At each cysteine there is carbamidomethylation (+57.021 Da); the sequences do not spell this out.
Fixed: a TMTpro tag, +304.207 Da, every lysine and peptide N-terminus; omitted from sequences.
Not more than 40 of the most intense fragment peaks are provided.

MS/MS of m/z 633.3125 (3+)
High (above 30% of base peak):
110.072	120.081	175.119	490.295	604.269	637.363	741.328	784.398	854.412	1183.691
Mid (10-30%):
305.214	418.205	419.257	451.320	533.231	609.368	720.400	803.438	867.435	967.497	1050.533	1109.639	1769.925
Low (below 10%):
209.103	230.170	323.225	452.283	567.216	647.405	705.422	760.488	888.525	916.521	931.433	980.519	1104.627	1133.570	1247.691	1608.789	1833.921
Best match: NAFM[Oxidation]M[Oxidation]LIHADQDR
Certainty: 0.99
Modified residues: oxidation on M4 and oxidation on M5 | Theoretical neutral mass: 1896.9147 Da | Intensity explained: 76% | Protein match: Coatomer subunit beta (COPB1, A0A9F2QYQ0) | Protein positions: 192-204 | Taxon: Python bivittatus | Neutral mass: 1896.916 Da | Stretches of unproven order: none
Peak identities:
m/z 110.072: H immonium
m/z 120.081: F immonium
m/z 175.119: y1
m/z 209.103: internal HA
m/z 305.214: cleaved tag
m/z 418.205: y3
m/z 419.257: b1
m/z 490.295: b2
m/z 533.231: y4
m/z 604.269: y5
m/z 609.368: a3
m/z 637.363: b3
m/z 720.400: b4-64
m/z 741.328: y6
m/z 784.398: b4
m/z 854.412: y7
m/z 867.435: b5-64
m/z 931.433: b5
m/z 967.497: y8
m/z 980.519: b6-64
m/z 1050.533: y9-64
m/z 1608.789: b11

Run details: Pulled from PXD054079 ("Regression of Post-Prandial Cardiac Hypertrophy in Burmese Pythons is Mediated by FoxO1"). Source organism: Python bivittatus. Digestion of the proteins employed trypsin. Instrument for these spectra: Q Exactive HF-X. Note that fragments of known charge are reported as if singly charged.